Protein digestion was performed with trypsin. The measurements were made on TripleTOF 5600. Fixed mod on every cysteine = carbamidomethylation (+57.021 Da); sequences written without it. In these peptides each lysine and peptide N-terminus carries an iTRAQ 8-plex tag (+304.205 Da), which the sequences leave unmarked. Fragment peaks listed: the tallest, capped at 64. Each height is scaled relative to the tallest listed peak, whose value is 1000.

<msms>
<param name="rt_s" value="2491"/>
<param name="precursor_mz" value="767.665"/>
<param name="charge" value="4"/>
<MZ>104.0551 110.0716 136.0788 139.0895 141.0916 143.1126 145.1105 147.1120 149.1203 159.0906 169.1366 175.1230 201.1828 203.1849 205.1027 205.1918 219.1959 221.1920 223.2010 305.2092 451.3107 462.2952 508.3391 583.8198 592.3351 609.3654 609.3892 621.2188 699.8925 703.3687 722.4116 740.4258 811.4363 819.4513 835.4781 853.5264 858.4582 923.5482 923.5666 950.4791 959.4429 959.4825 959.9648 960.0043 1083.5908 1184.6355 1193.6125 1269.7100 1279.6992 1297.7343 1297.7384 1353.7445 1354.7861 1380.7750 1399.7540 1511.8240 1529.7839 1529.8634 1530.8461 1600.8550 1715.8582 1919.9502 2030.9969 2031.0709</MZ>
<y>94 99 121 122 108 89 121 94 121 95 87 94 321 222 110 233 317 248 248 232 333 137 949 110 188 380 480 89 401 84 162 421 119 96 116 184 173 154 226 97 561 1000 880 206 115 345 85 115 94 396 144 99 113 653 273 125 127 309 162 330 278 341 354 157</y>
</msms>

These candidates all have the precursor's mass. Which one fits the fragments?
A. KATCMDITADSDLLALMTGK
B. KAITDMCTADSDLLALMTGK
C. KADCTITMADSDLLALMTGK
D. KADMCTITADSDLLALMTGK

C fits best. Matching b and y ions: 10 for A, 10 for B, 16 for C and 12 for D.

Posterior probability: 99%
Peak annotations: 959.4825 b12(2+) | 508.3391 y2 | 1380.7750 b7-18 | 609.3892 y3 | 740.4258 y4 | 699.8925 b7(2+) | 1184.6355 b5 | 451.3107 y1 | 1600.8550 b9 | 1715.8582 b10 | 923.5666 b3 | 853.5264 y5 | 858.4582 b10(2+) | 722.4116 y4-18 | 2031.0709 b13 | 1297.7384 b6 | 462.2952 b3(2+) | 1511.8240 b8-18 | 1083.5908 b4 | 583.8198 b5-18(2+) | 950.4791 b12-18(2+) | 104.0551 imm. M